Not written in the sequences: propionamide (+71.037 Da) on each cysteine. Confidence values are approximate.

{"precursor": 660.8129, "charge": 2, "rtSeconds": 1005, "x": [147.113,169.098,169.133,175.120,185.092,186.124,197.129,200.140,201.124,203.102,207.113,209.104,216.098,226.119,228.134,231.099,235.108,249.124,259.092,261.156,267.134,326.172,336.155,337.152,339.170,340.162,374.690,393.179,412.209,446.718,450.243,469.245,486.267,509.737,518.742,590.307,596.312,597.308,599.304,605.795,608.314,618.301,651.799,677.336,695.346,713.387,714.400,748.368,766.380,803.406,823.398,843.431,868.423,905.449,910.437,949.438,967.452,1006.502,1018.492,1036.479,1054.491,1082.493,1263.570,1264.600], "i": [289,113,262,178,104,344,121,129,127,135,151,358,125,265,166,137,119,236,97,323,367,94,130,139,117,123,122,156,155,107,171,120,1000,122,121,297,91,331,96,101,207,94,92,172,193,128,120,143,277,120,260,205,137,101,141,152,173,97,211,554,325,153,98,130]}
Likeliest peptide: HALQSASAGSGSFT 0.99
Modified residues: none | Calculated monoisotopic mass: 1319.6106 Da | Precursor mass error: +0.5 ppm | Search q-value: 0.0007 | Source protein: Fibronectin (Fn1, P11276) | Protein's organism: Mus musculus | Peptide ends: one end was not made by the enzyme | Stretches of unproven order: H1-A2, L3-Q4, S5-A6, F13-T14
Interpreted peaks: internal SF-CO (207.113), b2 (209.104), internal QS (216.098), internal SF (235.108), y2-H2O (249.124), y2 (267.134), y3-H2O (336.155), b7-H2O++ (339.170), b8-H2O++ (374.690), y4-H2O (393.179), b9++ (412.209), b10-H2O++ (446.718), b4 (450.243), b12-H2O++ (518.742), b6-H2O (590.307), b6 (608.314), prec-H2O++ (651.799), b7-H2O (677.336), b7 (695.346), b8-H2O (748.368), b8 (766.380), b9 (823.398), b10 (910.437), b11-H2O (949.438), b11 (967.452), b12-H2O (1036.479), b12 (1054.491)

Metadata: Organism: Mus musculus. Exosome pellets from ultracentrifugation, lysed, 50 µg run on SDS-PAGE, lanes cut into 10 slices, reduced, alkylated, in-gel trypsin digest, C18 tip desalting; nanoLC on PepMap C18 25 cm column, 60 min gradient, Orbitrap Exploris 240. Proteins were subjected to digestion with trypsin. MS/MS on Orbitrap Exploris 240, fragmentation by HCD.